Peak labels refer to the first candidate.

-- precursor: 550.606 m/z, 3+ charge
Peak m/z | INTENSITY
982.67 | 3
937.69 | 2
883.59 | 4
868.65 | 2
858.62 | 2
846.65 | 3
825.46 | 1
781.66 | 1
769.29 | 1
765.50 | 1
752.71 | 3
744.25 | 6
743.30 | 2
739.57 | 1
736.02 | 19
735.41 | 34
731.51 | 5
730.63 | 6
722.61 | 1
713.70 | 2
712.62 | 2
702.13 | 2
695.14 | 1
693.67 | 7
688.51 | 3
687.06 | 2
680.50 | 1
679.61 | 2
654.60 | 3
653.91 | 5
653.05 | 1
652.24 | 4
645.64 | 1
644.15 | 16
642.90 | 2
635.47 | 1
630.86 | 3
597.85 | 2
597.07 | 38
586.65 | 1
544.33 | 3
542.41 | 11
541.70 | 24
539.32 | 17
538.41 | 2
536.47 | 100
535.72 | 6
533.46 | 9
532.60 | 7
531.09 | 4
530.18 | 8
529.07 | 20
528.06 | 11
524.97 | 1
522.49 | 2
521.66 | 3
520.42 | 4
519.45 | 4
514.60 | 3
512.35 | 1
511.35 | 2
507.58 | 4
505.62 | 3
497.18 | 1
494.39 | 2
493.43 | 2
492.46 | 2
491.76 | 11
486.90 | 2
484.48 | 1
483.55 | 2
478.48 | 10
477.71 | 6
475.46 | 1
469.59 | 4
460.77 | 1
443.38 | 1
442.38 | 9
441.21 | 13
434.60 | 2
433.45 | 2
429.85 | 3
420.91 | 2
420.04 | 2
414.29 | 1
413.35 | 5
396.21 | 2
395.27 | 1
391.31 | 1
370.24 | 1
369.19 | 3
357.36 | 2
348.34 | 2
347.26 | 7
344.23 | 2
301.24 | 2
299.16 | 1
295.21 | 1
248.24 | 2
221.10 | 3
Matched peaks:
344.23	b2
347.26	y3
441.21	b3-NH3
491.76	y8^2
539.32	y9-H2O^2
597.07	y10^2
653.91	y11^2
735.41	y12^2
Match: [+43.0058]-HYNPNLSYRDVTK
Probability correct: 85%
Close rivals: other, 15%
Calculated mass: 1648.7958 Da
Explained intensity: 23%
Stretches of unproven order: P4-N5, L6-D10, V11-K13

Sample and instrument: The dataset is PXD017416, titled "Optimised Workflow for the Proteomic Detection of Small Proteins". The biological source of the sample is Bacillus subtilis subsp. subtilis str. 168. Experimental condition: strain: 168 trp+; material: cells; extract: Lys-C digest; method: LTQ Orbitrap Elite, CID. Ions fragmented via CID. Fragment m/z values are accurate only to about 0.5.